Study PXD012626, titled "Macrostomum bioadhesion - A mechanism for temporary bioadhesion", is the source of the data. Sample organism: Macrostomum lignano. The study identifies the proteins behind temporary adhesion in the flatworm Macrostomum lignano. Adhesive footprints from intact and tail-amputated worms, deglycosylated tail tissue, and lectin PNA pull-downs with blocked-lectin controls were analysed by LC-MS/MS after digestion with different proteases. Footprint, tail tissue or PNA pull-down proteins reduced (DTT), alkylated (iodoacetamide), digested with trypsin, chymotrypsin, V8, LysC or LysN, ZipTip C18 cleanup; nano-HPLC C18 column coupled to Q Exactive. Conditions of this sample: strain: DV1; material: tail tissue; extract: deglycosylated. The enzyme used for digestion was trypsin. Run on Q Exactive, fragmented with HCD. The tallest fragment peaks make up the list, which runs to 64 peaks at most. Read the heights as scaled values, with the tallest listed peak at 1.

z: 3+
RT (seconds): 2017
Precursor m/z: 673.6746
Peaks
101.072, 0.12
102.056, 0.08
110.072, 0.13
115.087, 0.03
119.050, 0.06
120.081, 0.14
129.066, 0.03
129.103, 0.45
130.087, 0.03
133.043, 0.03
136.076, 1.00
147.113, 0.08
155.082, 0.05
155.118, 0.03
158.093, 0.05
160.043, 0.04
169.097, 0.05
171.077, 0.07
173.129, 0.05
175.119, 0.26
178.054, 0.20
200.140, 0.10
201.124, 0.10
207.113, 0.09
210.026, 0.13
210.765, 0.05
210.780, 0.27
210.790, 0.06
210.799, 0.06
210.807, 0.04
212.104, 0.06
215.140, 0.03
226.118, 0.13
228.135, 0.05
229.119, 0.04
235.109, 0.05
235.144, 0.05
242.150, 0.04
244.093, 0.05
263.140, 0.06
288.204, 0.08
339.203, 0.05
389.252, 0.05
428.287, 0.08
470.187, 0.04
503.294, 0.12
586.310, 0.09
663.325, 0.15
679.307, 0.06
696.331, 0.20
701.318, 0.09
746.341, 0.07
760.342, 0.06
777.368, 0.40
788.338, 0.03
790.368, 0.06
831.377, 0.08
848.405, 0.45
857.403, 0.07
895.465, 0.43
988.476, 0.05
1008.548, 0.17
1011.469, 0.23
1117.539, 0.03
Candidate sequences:
1. AKPQLNGADIYANC[+57.0215]NTLR [99%]
PTMs: carbamidomethylation on C14 | Monoisotopic mass: 2018.0004 Da | Cleavages seen: 10 of 17 | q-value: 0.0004 | Neutral mass: 2018.002 Da
Fragment matches: 136.076 imm(Y); 848.405 y(7)+; 895.465 b(9)+; 777.368 y(6)+; 175.119 y(1)+; 1011.469 y(8)+; 1008.548 b(10)+; 663.325 y(5)+; 226.118 internal PQ; 101.072 imm(Q); 503.294 y(4)+; 200.140 b(2)+; 201.124 internal DI-CO; 207.113 internal YA-CO; 586.310 b(11)++; 288.204 y(2)+; 831.377 y(7)-NH3+; 857.403 b(16)-H2O++; 760.342 y(6)-NH3+; 339.203 internal PQL; 228.135 internal LN; 389.252 y(3)+; 235.109 internal YA; 158.093 y(1)-NH3+; 244.093 internal GAD; 229.119 internal DI; 242.150 internal QL; 215.140 internal TL; 133.043 imm(C(cam)); 129.066 internal GA